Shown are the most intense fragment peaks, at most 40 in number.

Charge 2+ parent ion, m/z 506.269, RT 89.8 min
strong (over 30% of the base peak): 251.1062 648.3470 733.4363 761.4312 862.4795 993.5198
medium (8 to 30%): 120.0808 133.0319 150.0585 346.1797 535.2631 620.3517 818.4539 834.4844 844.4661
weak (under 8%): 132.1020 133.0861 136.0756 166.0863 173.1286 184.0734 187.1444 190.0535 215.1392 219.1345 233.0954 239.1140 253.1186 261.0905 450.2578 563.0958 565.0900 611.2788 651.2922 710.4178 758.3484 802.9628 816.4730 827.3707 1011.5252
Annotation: y1 +M at 150.06 | y7 at 761.43 | b2 +YS at 251.11 | b5 +RAG at 535.26 | b6 +L at 648.35 | b8 +TL at 862.48 | y3-H2O at 346.18 | b2-H2O at 233.10 | b8-H2O at 844.47 | a6 at 620.35 | a8 at 834.48 | prec at 1011.53 | LT-CO internal at 187.14 | LT internal at 215.14 | imm(Y) at 136.08
Proposed peptides:
1. YSRAGLTLM, probability 0.65
2. YSRAGLLTM, probability 0.25
3. SRALGYITM, probability 0.10
Measured neutral mass: 1010.523 Da

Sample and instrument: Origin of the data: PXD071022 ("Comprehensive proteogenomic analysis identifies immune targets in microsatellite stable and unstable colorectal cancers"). The sample comes from Homo sapiens. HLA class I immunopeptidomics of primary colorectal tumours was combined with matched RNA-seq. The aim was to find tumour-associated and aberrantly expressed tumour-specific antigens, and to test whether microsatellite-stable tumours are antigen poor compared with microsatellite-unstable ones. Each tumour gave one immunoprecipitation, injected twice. The sample: material: primary tumor tissue (colon); clinical group: colorectal adenocarcinoma; extract: HLA class I peptides (W6/32 immunoprecipitation). The peptides were not produced by a protease digestion step. For these measurements the instrument was Orbitrap Ascend.